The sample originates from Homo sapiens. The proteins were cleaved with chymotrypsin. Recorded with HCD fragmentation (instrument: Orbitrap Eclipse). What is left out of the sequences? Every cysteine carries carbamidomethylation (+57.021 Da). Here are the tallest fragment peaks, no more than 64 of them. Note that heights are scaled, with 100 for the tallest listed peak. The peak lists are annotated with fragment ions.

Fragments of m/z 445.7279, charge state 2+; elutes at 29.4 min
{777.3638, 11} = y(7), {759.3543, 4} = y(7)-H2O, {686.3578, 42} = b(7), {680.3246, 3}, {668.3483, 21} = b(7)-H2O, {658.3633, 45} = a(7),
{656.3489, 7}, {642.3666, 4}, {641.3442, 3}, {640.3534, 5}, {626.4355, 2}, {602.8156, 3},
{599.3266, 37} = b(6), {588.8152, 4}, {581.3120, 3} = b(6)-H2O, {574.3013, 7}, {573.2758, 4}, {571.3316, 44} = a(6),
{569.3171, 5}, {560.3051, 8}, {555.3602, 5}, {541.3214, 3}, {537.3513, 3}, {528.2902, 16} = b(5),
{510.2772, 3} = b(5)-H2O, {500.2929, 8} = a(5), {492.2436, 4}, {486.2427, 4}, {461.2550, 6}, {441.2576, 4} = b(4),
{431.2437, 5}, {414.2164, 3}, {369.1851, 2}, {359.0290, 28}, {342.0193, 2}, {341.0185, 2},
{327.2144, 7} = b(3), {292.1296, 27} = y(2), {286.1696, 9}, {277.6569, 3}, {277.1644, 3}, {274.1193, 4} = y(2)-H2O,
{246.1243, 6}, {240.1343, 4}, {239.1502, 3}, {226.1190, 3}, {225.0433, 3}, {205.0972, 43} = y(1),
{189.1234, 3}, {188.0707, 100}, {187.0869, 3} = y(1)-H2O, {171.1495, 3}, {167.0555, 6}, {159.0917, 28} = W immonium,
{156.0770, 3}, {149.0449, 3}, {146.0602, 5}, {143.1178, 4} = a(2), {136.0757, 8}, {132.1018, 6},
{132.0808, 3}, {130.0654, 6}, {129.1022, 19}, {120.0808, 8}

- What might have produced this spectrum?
  LGRNSASW
Match confidence: high, 99%
Could also be: n/a

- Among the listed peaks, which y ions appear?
  y1, y2 and y7.

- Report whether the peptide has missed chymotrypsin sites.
  The number of missed sites is 1: after L1.

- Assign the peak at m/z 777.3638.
  m/z 777.3638 is assigned as y(7), that is, the last 7 residues (GRNSASW), charge 1+.